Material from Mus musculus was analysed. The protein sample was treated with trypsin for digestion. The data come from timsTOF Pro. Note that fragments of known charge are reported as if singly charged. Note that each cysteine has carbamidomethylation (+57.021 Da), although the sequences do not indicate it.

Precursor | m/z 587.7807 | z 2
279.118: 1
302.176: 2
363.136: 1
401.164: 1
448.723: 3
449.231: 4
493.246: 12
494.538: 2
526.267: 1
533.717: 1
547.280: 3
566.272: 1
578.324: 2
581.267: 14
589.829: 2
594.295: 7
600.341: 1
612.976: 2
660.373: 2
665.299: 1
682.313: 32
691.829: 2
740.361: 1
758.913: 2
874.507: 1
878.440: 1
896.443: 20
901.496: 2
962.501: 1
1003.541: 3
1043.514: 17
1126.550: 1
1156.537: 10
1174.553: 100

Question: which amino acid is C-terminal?
Arginine, i.e. R.

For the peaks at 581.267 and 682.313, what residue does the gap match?
The residue matching the gap of 101.046 is threonine (T), residue mass 101.048.

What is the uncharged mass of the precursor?
That works out to 1173.547 Da: (m/z − 1.00728) × 2.

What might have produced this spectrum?
MFK(+86.04)TYDAGR [0.90]

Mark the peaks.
{"279.118": "b2", "448.723": "y7²⁺", "493.246": "b3", "581.267": "y5", "594.295": "b4", "682.313": "y6", "878.440": "y7-H2O", "896.443": "y7", "1043.514": "y8", "1174.553": "prec"}